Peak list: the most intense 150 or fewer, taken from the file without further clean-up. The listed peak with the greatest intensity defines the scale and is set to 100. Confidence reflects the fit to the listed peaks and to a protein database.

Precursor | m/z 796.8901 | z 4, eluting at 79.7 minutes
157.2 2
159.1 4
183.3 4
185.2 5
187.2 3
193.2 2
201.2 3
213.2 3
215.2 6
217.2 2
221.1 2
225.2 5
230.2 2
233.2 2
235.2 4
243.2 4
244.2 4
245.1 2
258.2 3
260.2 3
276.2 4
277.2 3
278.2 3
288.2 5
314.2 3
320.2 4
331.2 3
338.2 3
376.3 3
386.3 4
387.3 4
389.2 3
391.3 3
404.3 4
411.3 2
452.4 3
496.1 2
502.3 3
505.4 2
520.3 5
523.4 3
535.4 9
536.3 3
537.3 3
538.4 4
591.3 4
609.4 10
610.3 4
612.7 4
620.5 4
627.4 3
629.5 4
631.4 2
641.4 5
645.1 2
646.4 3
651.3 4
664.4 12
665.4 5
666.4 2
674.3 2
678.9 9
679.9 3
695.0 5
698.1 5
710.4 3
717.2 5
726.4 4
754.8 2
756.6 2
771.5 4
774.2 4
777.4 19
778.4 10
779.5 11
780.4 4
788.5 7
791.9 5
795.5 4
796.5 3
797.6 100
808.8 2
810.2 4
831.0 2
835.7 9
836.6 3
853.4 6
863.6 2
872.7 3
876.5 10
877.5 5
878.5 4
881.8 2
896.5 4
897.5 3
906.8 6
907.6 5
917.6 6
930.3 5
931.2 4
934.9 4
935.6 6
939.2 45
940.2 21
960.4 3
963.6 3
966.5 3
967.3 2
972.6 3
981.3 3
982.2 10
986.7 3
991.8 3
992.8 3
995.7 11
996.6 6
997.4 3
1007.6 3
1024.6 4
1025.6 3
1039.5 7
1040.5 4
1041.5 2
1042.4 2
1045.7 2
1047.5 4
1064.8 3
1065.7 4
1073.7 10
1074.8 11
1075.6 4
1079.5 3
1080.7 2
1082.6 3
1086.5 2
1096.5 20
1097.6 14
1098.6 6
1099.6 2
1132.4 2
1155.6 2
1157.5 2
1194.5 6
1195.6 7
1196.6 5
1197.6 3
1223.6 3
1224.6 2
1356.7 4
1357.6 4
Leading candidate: HSISLAWTKPM[Oxidation]YDGGTDIVGYVLEMQEK, probability 0.99
Modifications: oxidation on M11
Molecular formula: C142H218N34O45S2
Calculated monoisotopic mass: 3183.5257 Da
Share of listed intensity explained: 32%
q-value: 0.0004
Precursor neutral mass: 3183.531 Da
Order not shown by the fragments: H1-S2, S4-L5, W7-T8, P10-D13, T16-D17, E27-K28
What each peak is: 276.2 = y2; 404.3 = y3; 535.4 = y4; 664.4 = y5; 777.4 = y6; 876.5 = y7; 1039.5 = y8; 1096.5 = y9; 225.2 = b2; 338.2 = b3; 538.4 = b5; 609.4 = b6; 896.5 = b8; 1024.6 = b9; 774.2 = b13^2; 831.0 = b15^2; 939.2 = b17^2; 995.7 = b18^2; 1073.7 = b20^2; 258.2 = y2-H2O; 386.3 = y3-H2O; 387.3 = y3-NH3; 1079.5 = y9-NH3; 320.2 = b3-H2O; 1007.6 = b9-NH3; 159.1 = immonium W; 536.3 = y4 isotope; 610.3 = b6 isotope; 665.4 = y5 isotope; 778.4 = y6 isotope; 897.5 = b8 isotope; 1040.5 = y8 isotope; 1080.7 = y9-NH3 isotope; 1097.6 = y9 isotope

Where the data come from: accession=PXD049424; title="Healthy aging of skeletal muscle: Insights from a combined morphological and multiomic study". The biological source of the sample is Homo sapiens. Recorded for this sample: material: skeletal muscle biopsy; clinical group: healthy (no neuromuscular disorder); extract: whole tissue protein lysate, tryptic digest. The proteins underwent trypsin digestion. Acquisition details: instrument Orbitrap Fusion Lumos, fragmentation HCD. The fragment scans are low resolution (about ±0.5 m/z).